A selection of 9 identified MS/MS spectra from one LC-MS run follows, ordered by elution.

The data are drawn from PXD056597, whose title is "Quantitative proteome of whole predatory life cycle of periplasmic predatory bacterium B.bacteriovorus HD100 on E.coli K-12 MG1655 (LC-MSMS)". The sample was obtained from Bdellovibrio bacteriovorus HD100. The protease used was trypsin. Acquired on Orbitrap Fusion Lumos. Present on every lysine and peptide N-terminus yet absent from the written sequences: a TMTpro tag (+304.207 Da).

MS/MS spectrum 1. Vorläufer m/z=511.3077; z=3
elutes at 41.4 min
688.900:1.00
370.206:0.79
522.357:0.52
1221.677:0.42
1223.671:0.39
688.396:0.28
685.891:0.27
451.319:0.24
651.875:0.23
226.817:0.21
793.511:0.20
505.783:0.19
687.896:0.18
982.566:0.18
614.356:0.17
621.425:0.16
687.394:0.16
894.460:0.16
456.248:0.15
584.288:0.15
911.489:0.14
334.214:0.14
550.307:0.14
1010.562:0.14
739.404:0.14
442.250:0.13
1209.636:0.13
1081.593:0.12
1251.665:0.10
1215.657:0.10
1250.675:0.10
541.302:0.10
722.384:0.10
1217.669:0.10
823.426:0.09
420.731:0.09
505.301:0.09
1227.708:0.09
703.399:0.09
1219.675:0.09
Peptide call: RYDTAVAK
Match confidence: 99%
Also possible: nothing close
Mods: only the fixed ones
Share of listed intensity explained: 44%
Backbone bonds with an ion: 5 of 7
Stretches of unproven order: R1-D3
Ion assignments: 370.206 (b3^2); 420.731 (b4^2); 451.319 (y1); 456.248 (b5^2); 505.301 (prec-18^3); 505.783 (b6^2); 522.357 (y2); 541.302 (b7^2); 621.425 (y3); 722.384 (b3-17); 739.404 (b3); 793.511 (y5); 823.426 (b4-17); 894.460 (b5-17); 911.489 (b5); 982.566 (a6); 1010.562 (b6); 1081.593 (b7)

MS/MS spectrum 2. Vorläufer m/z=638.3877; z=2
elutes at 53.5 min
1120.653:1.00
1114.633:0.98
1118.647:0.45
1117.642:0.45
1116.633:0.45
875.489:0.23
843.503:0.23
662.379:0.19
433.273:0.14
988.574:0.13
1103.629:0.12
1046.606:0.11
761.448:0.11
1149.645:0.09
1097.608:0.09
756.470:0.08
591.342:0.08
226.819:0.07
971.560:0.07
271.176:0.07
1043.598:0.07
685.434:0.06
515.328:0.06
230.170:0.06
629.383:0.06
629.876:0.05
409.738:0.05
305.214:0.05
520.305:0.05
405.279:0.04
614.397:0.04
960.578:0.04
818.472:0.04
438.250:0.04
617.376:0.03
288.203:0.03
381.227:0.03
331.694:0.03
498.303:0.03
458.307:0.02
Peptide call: QSAAVGGLIR
Match confidence: 99%
Also possible: nothing close
Mods: only the fixed ones
Share of listed intensity explained: 30%
Backbone bonds with an ion: 8 of 9
Stretches of unproven order: I9-R10
Ion assignments: 271.176 (y2-17); 288.203 (y2); 305.214 (whole tag); 405.279 (a1); 433.273 (b1); 458.307 (y4); 498.303 (y5-17); 515.328 (y5); 520.305 (b2); 591.342 (b3); 614.397 (y6); 629.383 (prec-18^2); 629.876 (prec-17^2); 662.379 (b4); 685.434 (y7); 756.470 (y8); 761.448 (b5); 818.472 (b6); 843.503 (y9); 875.489 (b7); 960.578 (a8); 988.574 (b8)

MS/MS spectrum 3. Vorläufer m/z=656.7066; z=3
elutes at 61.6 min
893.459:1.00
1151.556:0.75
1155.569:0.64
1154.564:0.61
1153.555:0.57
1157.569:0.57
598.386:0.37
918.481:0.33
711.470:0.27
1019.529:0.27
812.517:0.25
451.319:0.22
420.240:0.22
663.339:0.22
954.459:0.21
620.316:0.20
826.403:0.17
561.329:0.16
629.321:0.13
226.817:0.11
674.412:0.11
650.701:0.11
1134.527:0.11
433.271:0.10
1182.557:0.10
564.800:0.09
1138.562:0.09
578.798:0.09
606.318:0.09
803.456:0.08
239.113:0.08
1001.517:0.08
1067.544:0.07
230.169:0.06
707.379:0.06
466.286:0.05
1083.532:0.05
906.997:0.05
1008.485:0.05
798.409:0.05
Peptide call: QQLEDTHTLFK
Match confidence: 99%
Also possible: nothing close
Mods: only the fixed ones
Share of listed intensity explained: 32%
Backbone bonds with an ion: 10 of 10
Stretches of unproven order: none
Ion assignments: 433.271 (b1); 451.319 (y1); 466.286 (y5-18^2); 561.329 (b2); 578.798 (b7^2); 598.386 (y2); 620.316 (b8-18^2); 629.321 (b8^2); 650.701 (prec-18^3); 674.412 (b3); 711.470 (y3); 803.456 (b4); 812.517 (y4); 918.481 (b5); 1001.517 (b6-18); 1019.529 (b6)
Probably mixed in: DWGYQLAR, charge 2, m/z 656.85; its peaks: 606.318 (b2); 663.339 (b3); 707.379 (y6); 826.403 (b4); 893.459 (y7); 954.459 (b5); 1067.544 (b6)

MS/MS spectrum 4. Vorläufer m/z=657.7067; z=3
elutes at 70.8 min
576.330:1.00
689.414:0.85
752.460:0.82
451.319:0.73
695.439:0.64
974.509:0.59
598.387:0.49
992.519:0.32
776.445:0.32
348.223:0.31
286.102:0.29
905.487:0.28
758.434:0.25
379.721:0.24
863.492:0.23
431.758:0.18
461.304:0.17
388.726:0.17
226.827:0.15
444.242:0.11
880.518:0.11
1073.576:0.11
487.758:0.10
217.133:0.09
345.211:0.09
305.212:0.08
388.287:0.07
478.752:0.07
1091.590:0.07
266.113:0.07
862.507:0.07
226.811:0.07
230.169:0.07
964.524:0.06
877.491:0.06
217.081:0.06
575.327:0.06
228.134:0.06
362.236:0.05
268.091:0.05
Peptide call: GVDISESVQGPFK
Match confidence: 99%
Also possible: nothing close
Mods: only the fixed ones
Share of listed intensity explained: 80%
Backbone bonds with an ion: 12 of 12
Stretches of unproven order: none
Ion assignments: 217.081 (internal SE); 228.134 (internal VQ); 305.212 (whole tag); 348.223 (y3^2); 362.236 (b1); 451.319 (y1); 461.304 (b2); 576.330 (b3); 598.387 (y2); 689.414 (b4); 695.439 (y3); 752.460 (y4); 758.434 (b5-18); 776.445 (b5); 863.492 (y5-17); 877.491 (a6); 880.518 (y5); 905.487 (b6); 964.524 (a7); 974.509 (b7-18); 992.519 (b7); 1073.576 (b8-18); 1091.590 (b8)

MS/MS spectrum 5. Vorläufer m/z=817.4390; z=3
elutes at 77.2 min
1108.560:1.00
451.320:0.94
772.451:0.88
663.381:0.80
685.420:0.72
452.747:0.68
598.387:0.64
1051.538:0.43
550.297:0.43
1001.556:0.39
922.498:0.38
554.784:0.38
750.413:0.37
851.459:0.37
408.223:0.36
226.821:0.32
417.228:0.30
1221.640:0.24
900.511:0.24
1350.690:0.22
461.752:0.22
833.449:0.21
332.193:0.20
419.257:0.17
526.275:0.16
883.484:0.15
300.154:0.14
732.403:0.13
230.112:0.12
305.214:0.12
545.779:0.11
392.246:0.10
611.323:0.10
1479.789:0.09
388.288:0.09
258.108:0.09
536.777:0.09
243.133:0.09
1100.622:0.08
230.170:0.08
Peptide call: NMISTAEGIEVTQSSFK
Match confidence: 99%
Also possible: nothing close
Mods: only the fixed ones
Share of listed intensity explained: 74%
Backbone bonds with an ion: 16 of 16
Stretches of unproven order: none
Ion assignments: 230.112 (internal TQ); 243.133 (internal IE); 258.108 (internal AEG); 300.154 (internal EGI); 305.214 (whole tag); 419.257 (b1); 451.320 (y1); 550.297 (b2); 598.387 (y2); 663.381 (b3); 685.420 (y3); 732.403 (b4-18); 750.413 (b4); 772.451 (y4); 833.449 (b5-18); 851.459 (b5); 883.484 (y5-17); 900.511 (y5); 922.498 (b6); 1001.556 (y6); 1051.538 (b7); 1100.622 (y7); 1108.560 (b8); 1221.640 (b9); 1350.690 (b10)

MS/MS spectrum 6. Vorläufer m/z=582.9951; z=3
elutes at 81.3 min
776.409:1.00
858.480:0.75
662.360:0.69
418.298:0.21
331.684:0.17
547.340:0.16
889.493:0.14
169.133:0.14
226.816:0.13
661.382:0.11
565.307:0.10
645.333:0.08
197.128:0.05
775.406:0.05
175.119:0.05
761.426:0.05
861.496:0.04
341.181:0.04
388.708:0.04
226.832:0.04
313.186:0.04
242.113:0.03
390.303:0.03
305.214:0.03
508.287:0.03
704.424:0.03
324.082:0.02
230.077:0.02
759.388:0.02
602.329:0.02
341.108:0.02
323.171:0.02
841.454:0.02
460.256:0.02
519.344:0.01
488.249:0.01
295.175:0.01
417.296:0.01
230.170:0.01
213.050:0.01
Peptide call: LENDIPVPGSVFR
Match confidence: 99%
Also possible: nothing close
Mods: only the fixed ones
Share of listed intensity explained: 90%
Backbone bonds with an ion: 10 of 12
Stretches of unproven order: S10-F12
Ion assignments: 169.133 (internal PV-28); 175.119 (y1); 197.128 (internal PV); 230.077 (internal ND); 242.113 (internal PGS); 305.214 (whole tag); 323.171 (y6-17^2); 331.684 (y6^2); 341.181 (internal VPGS); 390.303 (a1); 418.298 (b1); 488.249 (internal PGSVF); 508.287 (y4); 519.344 (a2); 547.340 (b2); 565.307 (y5); 645.333 (y6-17); 661.382 (b3); 662.360 (y6); 759.388 (b4-17); 761.426 (y7); 776.409 (b4); 841.454 (y8-17); 858.480 (y8); 861.496 (a5); 889.493 (b5)

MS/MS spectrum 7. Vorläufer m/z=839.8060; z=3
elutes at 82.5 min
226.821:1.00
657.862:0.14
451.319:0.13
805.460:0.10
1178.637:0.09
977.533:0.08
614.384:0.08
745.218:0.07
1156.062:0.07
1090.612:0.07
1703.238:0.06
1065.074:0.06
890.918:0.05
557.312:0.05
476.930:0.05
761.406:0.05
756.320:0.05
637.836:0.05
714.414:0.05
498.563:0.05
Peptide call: GDKEFEIISFEYK
Match confidence: 90%
Also possible: nothing close
Mods: only the fixed ones
Share of listed intensity explained: 27%
Backbone bonds with an ion: 5 of 12
Stretches of unproven order: G1-E6, S9-E11
Ion assignments: 451.319 (y1); 614.384 (y2); 657.862 (b6^2); 714.414 (b7^2); 805.460 (b9-18^2); 977.533 (y5); 1090.612 (y6)

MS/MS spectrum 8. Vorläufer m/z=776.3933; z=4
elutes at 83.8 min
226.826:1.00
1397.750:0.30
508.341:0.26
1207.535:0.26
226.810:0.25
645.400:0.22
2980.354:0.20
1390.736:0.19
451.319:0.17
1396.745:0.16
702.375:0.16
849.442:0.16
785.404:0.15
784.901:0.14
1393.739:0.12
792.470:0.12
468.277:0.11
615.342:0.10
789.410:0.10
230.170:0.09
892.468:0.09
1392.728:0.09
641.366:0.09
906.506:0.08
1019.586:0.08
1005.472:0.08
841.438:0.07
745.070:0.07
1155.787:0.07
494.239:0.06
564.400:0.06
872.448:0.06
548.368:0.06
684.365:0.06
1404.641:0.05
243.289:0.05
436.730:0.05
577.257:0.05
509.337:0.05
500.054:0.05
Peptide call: YFSSTDSDITLGDDYVLNFHGK
Match confidence: 99%
Also possible: nothing close
Mods: only the fixed ones
Share of listed intensity explained: 44%
Backbone bonds with an ion: 16 of 21
Stretches of unproven order: T5-D6, S7-D8, I9-T10, G12-D13, Y15-V16
Ion assignments: 451.319 (y1); 468.277 (b1); 508.341 (y2); 615.342 (b2); 641.366 (y8^2); 645.400 (y3); 684.365 (b3-18); 702.375 (b3); 784.901 (y11^2); 785.404 (y11^2 isotope); 789.410 (b4); 792.470 (y4); 841.438 (y12^2); 872.448 (b5-18); 906.506 (y5); 1005.472 (b6); 1019.586 (y6); 1207.535 (b8); 1396.745 (y9)

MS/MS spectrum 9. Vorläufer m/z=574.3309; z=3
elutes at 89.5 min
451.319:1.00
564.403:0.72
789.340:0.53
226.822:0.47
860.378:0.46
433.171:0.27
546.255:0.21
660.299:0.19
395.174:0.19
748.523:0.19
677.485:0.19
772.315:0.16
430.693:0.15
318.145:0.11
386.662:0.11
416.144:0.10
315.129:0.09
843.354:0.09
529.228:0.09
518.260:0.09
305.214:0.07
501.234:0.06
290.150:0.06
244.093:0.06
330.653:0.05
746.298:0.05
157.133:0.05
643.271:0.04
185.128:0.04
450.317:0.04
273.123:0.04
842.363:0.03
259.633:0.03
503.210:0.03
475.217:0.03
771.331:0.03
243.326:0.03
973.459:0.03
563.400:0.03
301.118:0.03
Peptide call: M[Oxidation]SGYDVALIK
Match confidence: 90%
Also possible: nothing close
Mods: oxidation on M1
Share of listed intensity explained: 35%
Backbone bonds with an ion: 4 of 9
Stretches of unproven order: M1-V6
Ion assignments: 305.214 (whole tag); 451.319 (y1); 564.403 (y2); 677.485 (y3); 748.523 (y4); 973.459 (b6)